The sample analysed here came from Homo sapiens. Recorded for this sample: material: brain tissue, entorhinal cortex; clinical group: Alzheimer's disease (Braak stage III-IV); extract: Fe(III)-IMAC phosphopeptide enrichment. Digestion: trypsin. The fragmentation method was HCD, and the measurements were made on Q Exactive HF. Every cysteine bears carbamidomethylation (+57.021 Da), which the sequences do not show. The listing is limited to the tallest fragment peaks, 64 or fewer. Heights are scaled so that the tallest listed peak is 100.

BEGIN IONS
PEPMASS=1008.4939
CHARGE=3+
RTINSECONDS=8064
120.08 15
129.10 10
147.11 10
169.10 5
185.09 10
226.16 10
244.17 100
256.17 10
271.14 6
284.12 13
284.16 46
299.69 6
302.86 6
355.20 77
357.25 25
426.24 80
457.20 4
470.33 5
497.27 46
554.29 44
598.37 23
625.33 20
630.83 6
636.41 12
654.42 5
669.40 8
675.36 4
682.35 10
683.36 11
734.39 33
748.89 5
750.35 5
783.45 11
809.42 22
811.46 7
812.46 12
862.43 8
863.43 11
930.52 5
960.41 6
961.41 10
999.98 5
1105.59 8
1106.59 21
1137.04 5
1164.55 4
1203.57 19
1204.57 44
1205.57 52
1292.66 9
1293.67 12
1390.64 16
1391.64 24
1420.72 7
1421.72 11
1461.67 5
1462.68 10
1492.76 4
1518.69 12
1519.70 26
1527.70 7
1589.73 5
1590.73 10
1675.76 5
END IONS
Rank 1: HKSDVEIPATVTAFSFEDDTVPLS[Phospho]PLK, likely; HKSDVEIPATVTAFSFEDDTVPLS[Phospho]LPK, unlikely
The order of two neighbouring residues is in doubt.
Precursor neutral mass: 3022.460 Da
Assignments for the first candidate: 734.39 = y6, 357.25 = y3, 809.42 = b7, 120.08 = imm(F), 636.41 = y6-H3PO4, 129.10 = y1-H2O, 147.11 = y1, 1527.70 = y13, 630.83 = b12-H2O^2, 748.89 = b14^2, 1137.04 = b21-NH3^2, 1164.55 = y10, 675.36 = b13^2